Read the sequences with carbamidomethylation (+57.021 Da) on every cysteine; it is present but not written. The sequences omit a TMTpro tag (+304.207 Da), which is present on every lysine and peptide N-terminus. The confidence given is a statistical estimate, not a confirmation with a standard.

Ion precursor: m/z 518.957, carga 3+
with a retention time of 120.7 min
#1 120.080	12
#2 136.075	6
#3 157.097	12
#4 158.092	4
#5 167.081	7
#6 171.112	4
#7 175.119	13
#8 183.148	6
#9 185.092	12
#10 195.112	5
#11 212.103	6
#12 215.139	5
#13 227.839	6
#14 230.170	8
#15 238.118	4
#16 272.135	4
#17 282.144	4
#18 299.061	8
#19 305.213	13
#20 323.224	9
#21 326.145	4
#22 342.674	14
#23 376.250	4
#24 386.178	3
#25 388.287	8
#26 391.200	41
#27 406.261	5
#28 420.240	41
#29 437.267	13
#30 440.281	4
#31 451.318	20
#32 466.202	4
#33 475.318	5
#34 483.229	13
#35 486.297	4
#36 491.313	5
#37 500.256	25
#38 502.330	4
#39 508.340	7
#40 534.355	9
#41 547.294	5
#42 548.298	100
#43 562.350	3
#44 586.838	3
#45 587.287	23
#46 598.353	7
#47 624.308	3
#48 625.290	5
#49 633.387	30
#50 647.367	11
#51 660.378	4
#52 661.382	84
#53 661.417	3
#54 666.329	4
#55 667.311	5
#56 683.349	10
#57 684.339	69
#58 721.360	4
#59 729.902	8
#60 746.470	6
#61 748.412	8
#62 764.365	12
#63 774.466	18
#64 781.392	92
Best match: DQLLPPSPNNR
How sure: very strong, 99%
Formula: C61[13C]7H112N18[15N]2O21; Calculated monoisotopic mass: 1553.8486 Da; Matched intensity: 74%; From protein: Collagen alpha-1(VI) chain (COL6A1, P12109); Precursor neutral mass: 1553.849 Da; Residues the ladder does not order: P8-N10
Assignments: int(PS-CO) 157.097, y1-NH3 158.092, int(PS-H2O) 167.081, y1 175.119, int(PS) 185.092, int(PP) 195.112, int(PN) 212.103, y2-NH3 272.135, int(PPS) 282.144, tag ion 305.213, int(PNN) 326.145, y6^2+ 342.674, y3-NH3 386.178, y7^2+ 391.200, b1 420.240, y4-NH3 483.229, y4 500.256, b2 548.298, y5 587.287, a3 633.387, b3 661.382, y6-H2O 666.329, y6-NH3 667.311, y6 684.339, a4 746.470, y7-NH3 764.365, b4 774.466, y7 781.392

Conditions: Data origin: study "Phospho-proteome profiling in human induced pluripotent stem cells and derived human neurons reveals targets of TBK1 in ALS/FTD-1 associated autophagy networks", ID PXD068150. Biological source: Homo sapiens. Recorded for this sample: method: TMTpro 18-plex, Orbitrap HCD MS2. Digested with trypsin. Fragmentation type: HCD.